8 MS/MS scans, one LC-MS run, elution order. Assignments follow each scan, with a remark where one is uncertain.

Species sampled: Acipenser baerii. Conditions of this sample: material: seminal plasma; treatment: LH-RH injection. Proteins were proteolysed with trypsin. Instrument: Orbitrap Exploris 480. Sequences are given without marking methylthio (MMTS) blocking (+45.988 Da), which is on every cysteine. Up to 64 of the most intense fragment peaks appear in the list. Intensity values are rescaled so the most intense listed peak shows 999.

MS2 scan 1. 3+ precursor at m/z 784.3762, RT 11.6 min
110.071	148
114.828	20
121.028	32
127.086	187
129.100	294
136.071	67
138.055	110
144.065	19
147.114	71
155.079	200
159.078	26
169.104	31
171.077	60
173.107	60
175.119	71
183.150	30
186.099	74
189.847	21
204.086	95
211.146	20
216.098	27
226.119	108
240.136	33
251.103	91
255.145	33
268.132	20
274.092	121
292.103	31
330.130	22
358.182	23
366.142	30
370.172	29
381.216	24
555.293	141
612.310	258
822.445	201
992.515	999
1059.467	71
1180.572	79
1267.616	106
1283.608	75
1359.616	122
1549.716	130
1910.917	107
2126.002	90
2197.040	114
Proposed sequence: GPAGSAGSAGKDGASGMP(ox)GPIGP(ox)P(ox)GPR [outside chance, 30%]; else GPAGSAGSAGKDGASGMP(ox)GPIGPP(ox)GP(ox)R [outside chance, 10%]; else other [uncertain, 60%]
The doubt is over which residue is modified.
Measured neutral mass: 2350.107 Da
Peak assignments, taking the likeliest candidate:
110.071	148	none
114.828	20	none
121.028	32	none
127.086	187	a2
129.100	294	none
136.071	67	none
138.055	110	none
144.065	19	none
147.114	71	none
155.079	200	b2
159.078	26	internal-SA
169.104	31	none
171.077	60	internal-P(ox)G
173.107	60	none
175.119	71	y1
183.150	30	internal-PI-CO
186.099	74	none
189.847	21	none
204.086	95	none
211.146	20	internal-PI
216.098	27	internal-AGS
226.119	108	b3
240.136	33	none
251.103	91	none
255.145	33	y2-NH3
268.132	20	internal-P(ox)GP
274.092	121	none
292.103	31	none
330.130	22	none
358.182	23	none
366.142	30	none
370.172	29	b5
381.216	24	internal-P(ox)GPI
555.293	141	y5
612.310	258	y6
822.445	201	y8
992.515	999	y10
1059.467	71	none
1180.572	79	y12
1267.616	106	y13
1283.608	75	none
1359.616	122	b17
1549.716	130	none
1910.917	107	y21
2126.002	90	y24
2197.040	114	y25

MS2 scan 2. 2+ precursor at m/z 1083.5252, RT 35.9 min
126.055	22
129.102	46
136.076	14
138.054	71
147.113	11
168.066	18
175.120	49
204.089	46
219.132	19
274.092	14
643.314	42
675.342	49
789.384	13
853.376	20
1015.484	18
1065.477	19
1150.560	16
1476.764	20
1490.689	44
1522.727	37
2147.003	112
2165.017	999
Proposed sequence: RGTGGVDTAAEGGVFDISNADR isolated at M+1 [uncertain, 60%]; else other [uncertain, 40%]
Measured neutral mass: 2165.036 Da (M+1 peak)
Peak assignments:
126.055	22	none
129.102	46	none
136.076	14	none
138.054	71	none
147.113	11	none
168.066	18	none
175.120	49	y1
204.089	46	none
219.132	19	none
274.092	14	none
643.314	42	b7
675.342	49	y6
789.384	13	none
853.376	20	none
1015.484	18	b11
1065.477	19	none
1150.560	16	y11
1476.764	20	none
1490.689	44	b16
1522.727	37	y15
2147.003	112	none
2165.017	999	precursor

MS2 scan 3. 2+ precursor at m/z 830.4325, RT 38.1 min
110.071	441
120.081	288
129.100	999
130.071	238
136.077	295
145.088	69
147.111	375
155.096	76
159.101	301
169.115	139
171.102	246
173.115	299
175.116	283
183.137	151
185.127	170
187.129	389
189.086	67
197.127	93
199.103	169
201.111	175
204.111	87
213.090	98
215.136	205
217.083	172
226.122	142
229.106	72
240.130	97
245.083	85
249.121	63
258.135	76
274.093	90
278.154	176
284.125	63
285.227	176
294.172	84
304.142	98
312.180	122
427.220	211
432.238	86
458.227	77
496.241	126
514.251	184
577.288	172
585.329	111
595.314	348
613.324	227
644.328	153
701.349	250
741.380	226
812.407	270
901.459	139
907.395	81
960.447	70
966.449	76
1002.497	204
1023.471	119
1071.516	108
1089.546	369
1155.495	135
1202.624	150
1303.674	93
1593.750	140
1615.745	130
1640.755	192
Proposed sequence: AVAN(deam)TLSTSLGPN(deam)GLDK [favoured, 75%]; else AVANTLSTSLGPN(deam)GLDK isolated at M+1 [outside chance, 20%]
The 1 Da shift has two readings: isotope or deamidation.
Measured neutral mass: 1658.850 Da
Peak assignments, taking the likeliest candidate:
110.071	441	none
120.081	288	none
129.100	999	none
130.071	238	none
136.077	295	none
145.088	69	none
147.111	375	y1
155.096	76	none
159.101	301	none
169.115	139	none
171.102	246	none
173.115	299	none
175.116	283	none
183.137	151	none
185.127	170	none
187.129	389	none
189.086	67	none
197.127	93	none
199.103	169	none
201.111	175	none
204.111	87	none
213.090	98	none
215.136	205	none
217.083	172	none
226.122	142	none
229.106	72	none
240.130	97	none
245.083	85	none
249.121	63	none
258.135	76	none
274.093	90	none
278.154	176	none
284.125	63	none
285.227	176	none
294.172	84	none
304.142	98	none
312.180	122	none
427.220	211	none
432.238	86	y4
458.227	77	b5
496.241	126	none
514.251	184	none
577.288	172	none
585.329	111	none
595.314	348	none
613.324	227	none
644.328	153	y6
701.349	250	y7
741.380	226	b8-H2O
812.407	270	none
901.459	139	y9
907.395	81	none
960.447	70	none
966.449	76	none
1002.497	204	y10
1023.471	119	none
1071.516	108	y11-H2O
1089.546	369	y11
1155.495	135	none
1202.624	150	y12
1303.674	93	y13
1593.750	140	none
1615.745	130	none
1640.755	192	none

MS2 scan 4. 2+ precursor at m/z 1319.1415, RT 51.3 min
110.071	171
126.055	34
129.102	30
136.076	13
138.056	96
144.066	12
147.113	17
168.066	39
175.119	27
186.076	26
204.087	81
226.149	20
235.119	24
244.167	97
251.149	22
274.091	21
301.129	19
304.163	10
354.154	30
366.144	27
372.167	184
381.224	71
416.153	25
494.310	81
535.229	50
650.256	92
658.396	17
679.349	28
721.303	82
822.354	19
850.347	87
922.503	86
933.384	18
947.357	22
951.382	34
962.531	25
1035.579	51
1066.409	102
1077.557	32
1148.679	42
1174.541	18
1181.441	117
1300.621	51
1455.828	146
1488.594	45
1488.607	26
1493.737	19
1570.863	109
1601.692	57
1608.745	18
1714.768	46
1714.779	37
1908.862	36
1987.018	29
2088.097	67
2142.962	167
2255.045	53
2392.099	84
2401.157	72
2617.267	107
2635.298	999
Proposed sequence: AYHYDAETDN(deam)GHLLIAELDIHPK isolated at M+1 [probable, 90%]
Measured neutral mass: 2636.268 Da (M+1 peak)
Peak assignments:
110.071	171	imm. H
126.055	34	none
129.102	30	y1-H2O
136.076	13	imm. Y
138.056	96	none
144.066	12	none
147.113	17	y1
168.066	39	none
175.119	27	none
186.076	26	none
204.087	81	none
226.149	20	none
235.119	24	internal-HP
244.167	97	y2
251.149	22	internal-HL
274.091	21	none
301.129	19	internal-YH
304.163	10	none
354.154	30	b3-H2O
366.144	27	none
372.167	184	b3
381.224	71	y3
416.153	25	none
494.310	81	y4
535.229	50	b4
650.256	92	b5
658.396	17	none
679.349	28	none
721.303	82	b6
822.354	19	none
850.347	87	b7
922.503	86	y8
933.384	18	b8-H2O
947.357	22	none
951.382	34	b8
962.531	25	none
1035.579	51	y9
1066.409	102	b9
1077.557	32	none
1148.679	42	y10
1174.541	18	none
1181.441	117	b10
1300.621	51	none
1455.828	146	y13
1488.594	45	none
1488.607	26	b13
1493.737	19	none
1570.863	109	y14
1601.692	57	b14
1608.745	18	none
1714.768	46	b15
1714.779	37	none
1908.862	36	none
1987.018	29	y18
2088.097	67	none
2142.962	167	b19
2255.045	53	none
2392.099	84	none
2401.157	72	none
2617.267	107	none
2635.298	999	none

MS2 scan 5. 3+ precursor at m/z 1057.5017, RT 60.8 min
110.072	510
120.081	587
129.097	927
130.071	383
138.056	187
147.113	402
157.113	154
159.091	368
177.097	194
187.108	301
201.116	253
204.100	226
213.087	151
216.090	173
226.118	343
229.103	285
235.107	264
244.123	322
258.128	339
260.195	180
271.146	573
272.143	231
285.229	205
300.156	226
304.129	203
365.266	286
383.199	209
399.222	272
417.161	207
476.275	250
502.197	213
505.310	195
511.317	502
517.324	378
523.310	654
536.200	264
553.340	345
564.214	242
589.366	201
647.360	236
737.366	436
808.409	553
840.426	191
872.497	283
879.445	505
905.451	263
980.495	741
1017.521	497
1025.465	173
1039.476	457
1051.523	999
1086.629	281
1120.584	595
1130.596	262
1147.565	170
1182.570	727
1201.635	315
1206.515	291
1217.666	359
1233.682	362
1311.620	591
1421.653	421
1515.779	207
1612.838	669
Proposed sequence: DIKEKLCYVALDFEQEM(ox)ATAASSSSLEK isolated at M+2 [probable, 85%]; else other [outside chance, 15%]
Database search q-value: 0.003
Measured neutral mass: 3169.483 Da (M+2 peak)
Peak assignments:
110.072	510	none
120.081	587	imm. F
129.097	927	none
130.071	383	y2-NH3^2
138.056	187	none
147.113	402	y1
157.113	154	none
159.091	368	none
177.097	194	none
187.108	301	none
201.116	253	none
204.100	226	none
213.087	151	none
216.090	173	none
226.118	343	none
229.103	285	none
235.107	264	none
244.123	322	none
258.128	339	none
260.195	180	none
271.146	573	none
272.143	231	none
285.229	205	none
300.156	226	internal-ALD
304.129	203	none
365.266	286	none
383.199	209	none
399.222	272	internal-VALD
417.161	207	none
476.275	250	y4
502.197	213	none
505.310	195	none
511.317	502	none
517.324	378	none
523.310	654	none
536.200	264	none
553.340	345	none
564.214	242	none
589.366	201	none
647.360	236	none
737.366	436	y7
808.409	553	y8
840.426	191	none
872.497	283	none
879.445	505	y9
905.451	263	none
980.495	741	y10
1017.521	497	none
1025.465	173	none
1039.476	457	b8
1051.523	999	y11
1086.629	281	none
1120.584	595	none
1130.596	262	none
1147.565	170	none
1182.570	727	none
1201.635	315	none
1206.515	291	none
1217.666	359	none
1233.682	362	none
1311.620	591	none
1421.653	421	none
1515.779	207	none
1612.838	669	none

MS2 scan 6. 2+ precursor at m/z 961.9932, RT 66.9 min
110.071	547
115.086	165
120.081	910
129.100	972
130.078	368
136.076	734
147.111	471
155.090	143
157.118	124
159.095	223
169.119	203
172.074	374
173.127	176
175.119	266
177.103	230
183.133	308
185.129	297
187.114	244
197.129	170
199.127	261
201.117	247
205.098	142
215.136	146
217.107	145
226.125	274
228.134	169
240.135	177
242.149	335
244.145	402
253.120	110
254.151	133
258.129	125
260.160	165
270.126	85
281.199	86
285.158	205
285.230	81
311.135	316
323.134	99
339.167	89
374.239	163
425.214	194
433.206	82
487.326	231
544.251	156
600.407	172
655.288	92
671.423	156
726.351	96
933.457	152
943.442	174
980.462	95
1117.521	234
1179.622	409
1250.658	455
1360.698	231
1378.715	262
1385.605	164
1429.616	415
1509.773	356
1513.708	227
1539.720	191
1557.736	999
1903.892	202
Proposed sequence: GNIQMQASEYEALLNIK isolated at M+1 [secure, 99%]
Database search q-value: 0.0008
Measured neutral mass: 1921.972 Da (M+1 peak)
Peak assignments:
110.071	547	none
115.086	165	none
120.081	910	none
129.100	972	none
130.078	368	none
136.076	734	imm. Y
147.111	471	y1
155.090	143	none
157.118	124	none
159.095	223	none
169.119	203	none
172.074	374	b2
173.127	176	none
175.119	266	none
177.103	230	none
183.133	308	none
185.129	297	none
187.114	244	none
197.129	170	none
199.127	261	none
201.117	247	none
205.098	142	none
215.136	146	none
217.107	145	none
226.125	274	none
228.134	169	none
240.135	177	none
242.149	335	none
244.145	402	none
253.120	110	none
254.151	133	none
258.129	125	none
260.160	165	none
270.126	85	none
281.199	86	none
285.158	205	b3
285.230	81	none
311.135	316	none
323.134	99	none
339.167	89	none
374.239	163	y3
425.214	194	none
433.206	82	none
487.326	231	y4
544.251	156	b5
600.407	172	y5
655.288	92	b6-NH3
671.423	156	none
726.351	96	none
933.457	152	none
943.442	174	none
980.462	95	none
1117.521	234	none
1179.622	409	y10
1250.658	455	y11
1360.698	231	y12-H2O
1378.715	262	y12
1385.605	164	none
1429.616	415	none
1509.773	356	y13
1513.708	227	none
1539.720	191	none
1557.736	999	none
1903.892	202	none

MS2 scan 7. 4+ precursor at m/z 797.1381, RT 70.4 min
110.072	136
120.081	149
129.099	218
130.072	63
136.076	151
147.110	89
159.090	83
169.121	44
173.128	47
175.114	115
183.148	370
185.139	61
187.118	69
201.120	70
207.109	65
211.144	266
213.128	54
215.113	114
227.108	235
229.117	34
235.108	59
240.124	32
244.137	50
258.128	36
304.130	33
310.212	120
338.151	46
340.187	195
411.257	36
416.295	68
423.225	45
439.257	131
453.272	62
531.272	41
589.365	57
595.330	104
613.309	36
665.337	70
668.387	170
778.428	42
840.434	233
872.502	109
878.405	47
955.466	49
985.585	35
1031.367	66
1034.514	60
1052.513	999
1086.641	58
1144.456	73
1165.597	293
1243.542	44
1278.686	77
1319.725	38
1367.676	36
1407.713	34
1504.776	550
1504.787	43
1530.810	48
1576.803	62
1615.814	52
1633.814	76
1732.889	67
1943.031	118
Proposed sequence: YASICQM(ox)N(deam)GIVPIVEPEILPDGDHDLKR [probable, 85%]; else YASICQ(deam)M(ox)NGIVPIVEPEILPDGDHDLKR [outside chance, 5%]
Measured neutral mass: 3184.523 Da
Peak assignments, taking the likeliest candidate:
110.072	136	imm. H
120.081	149	none
129.099	218	none
130.072	63	none
136.076	151	imm. Y
147.110	89	none
159.090	83	none
169.121	44	none
173.128	47	none
175.114	115	none
183.148	370	internal-PI-CO
185.139	61	none
187.118	69	none
201.120	70	none
207.109	65	a2
211.144	266	internal-PI
213.128	54	none
215.113	114	none
227.108	235	none
229.117	34	internal-VE
235.108	59	b2
240.124	32	none
244.137	50	none
258.128	36	none
304.130	33	b3-H2O
310.212	120	internal-IVP
338.151	46	none
340.187	195	internal-PEI
411.257	36	none
416.295	68	y3
423.225	45	none
439.257	131	internal-PIVE
453.272	62	internal-PEIL
531.272	41	none
589.365	57	none
595.330	104	none
613.309	36	none
665.337	70	none
668.387	170	y5
778.428	42	none
840.434	233	y7
872.502	109	none
878.405	47	none
955.466	49	y8
985.585	35	none
1031.367	66	b9
1034.514	60	y9-H2O
1052.513	999	y9
1086.641	58	none
1144.456	73	b10
1165.597	293	y10
1243.542	44	none
1278.686	77	y11
1319.725	38	none
1367.676	36	none
1407.713	34	y12
1504.776	550	y13
1504.787	43	none
1530.810	48	none
1576.803	62	none
1615.814	52	y14-H2O
1633.814	76	y14
1732.889	67	y15
1943.031	118	y17

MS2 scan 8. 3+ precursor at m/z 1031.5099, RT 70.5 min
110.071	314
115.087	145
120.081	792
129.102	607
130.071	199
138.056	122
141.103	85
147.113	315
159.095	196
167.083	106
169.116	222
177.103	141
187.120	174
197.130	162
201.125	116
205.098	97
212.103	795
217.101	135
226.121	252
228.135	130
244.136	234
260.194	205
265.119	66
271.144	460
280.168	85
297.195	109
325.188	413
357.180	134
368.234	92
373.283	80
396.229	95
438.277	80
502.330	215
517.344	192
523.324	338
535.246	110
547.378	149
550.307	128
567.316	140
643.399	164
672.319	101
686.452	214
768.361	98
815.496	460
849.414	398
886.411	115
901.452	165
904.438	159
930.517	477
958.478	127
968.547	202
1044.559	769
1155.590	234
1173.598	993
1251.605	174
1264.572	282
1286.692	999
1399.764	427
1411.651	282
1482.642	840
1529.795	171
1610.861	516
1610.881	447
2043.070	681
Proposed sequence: YGKDATNVGDEGGFAPNILENN(deam)EALELLK [probable, 95%]
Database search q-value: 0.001
Measured neutral mass: 3091.508 Da
Peak assignments:
110.071	314	none
115.087	145	none
120.081	792	imm. F
129.102	607	y1-H2O
130.071	199	none
138.056	122	none
141.103	85	none
147.113	315	y1
159.095	196	none
167.083	106	none
169.116	222	none
177.103	141	internal-GF-CO
187.120	174	none
197.130	162	none
201.125	116	none
205.098	97	internal-GF
212.103	795	internal-PN
217.101	135	none
226.121	252	none
228.135	130	internal-NI
244.136	234	none
260.194	205	y2
265.119	66	none
271.144	460	none
280.168	85	none
297.195	109	none
325.188	413	internal-PNI
357.180	134	internal-LEN
368.234	92	none
373.283	80	y3
396.229	95	none
438.277	80	none
502.330	215	y4
517.344	192	none
523.324	338	none
535.246	110	b5
547.378	149	none
550.307	128	none
567.316	140	internal-PNILE
643.399	164	none
672.319	101	none
686.452	214	y6
768.361	98	none
815.496	460	y7
849.414	398	b8
886.411	115	none
901.452	165	none
904.438	159	none
930.517	477	y8
958.478	127	none
968.547	202	none
1044.559	769	y9
1155.590	234	y10-H2O
1173.598	993	y10
1251.605	174	none
1264.572	282	none
1286.692	999	y11
1399.764	427	y12
1411.651	282	none
1482.642	840	b15
1529.795	171	none
1610.861	516	y14
1610.881	447	none
2043.070	681	none